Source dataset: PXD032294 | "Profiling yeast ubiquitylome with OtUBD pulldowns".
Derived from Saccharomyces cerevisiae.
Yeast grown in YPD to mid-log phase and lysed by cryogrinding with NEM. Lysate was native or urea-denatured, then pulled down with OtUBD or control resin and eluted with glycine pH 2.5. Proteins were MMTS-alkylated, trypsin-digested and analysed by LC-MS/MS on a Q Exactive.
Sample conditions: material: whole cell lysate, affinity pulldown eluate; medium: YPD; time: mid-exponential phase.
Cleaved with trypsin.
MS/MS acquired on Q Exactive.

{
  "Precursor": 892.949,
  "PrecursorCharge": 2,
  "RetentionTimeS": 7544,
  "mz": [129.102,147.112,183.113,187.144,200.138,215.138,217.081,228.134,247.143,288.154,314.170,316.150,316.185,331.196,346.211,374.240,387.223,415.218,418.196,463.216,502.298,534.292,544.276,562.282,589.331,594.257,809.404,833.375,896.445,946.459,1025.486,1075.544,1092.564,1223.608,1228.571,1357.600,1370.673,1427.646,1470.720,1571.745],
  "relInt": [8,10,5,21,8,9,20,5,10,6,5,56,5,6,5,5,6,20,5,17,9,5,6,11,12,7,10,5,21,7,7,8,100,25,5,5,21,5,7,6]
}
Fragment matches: 129.102 y_1-H2O, 147.112 y_1, 200.138 internal NL-CO, 217.081 b_2, 228.134 internal NL, 247.143 internal VF, 288.154 a_3, 314.170 internal DVV, 316.150 b_3, 346.211 internal VVF, 374.240 y_3, 387.223 a_4, 415.218 b_4, 502.298 y_5, 534.292 a_5, 544.276 b_5-H2O, 562.282 b_5, 589.331 y_6, 809.404 y_8, 896.445 y_9, 1075.544 y_11-NH3, 1092.564 y_11, 1223.608 y_12, 1370.673 y_13
Possible identities:
  TDVVFMPVSGYSGANLK | 99%
PTMs: none; Monoisotopic mass: 1783.8815 Da; Backbone bonds with an ion: 11 of 16; Protein: Eukaryotic peptide chain release factor GTP-binding subunit (SUP35, P05453); Taxon: Saccharomyces cerevisiae; Measured neutral mass: 1783.883 Da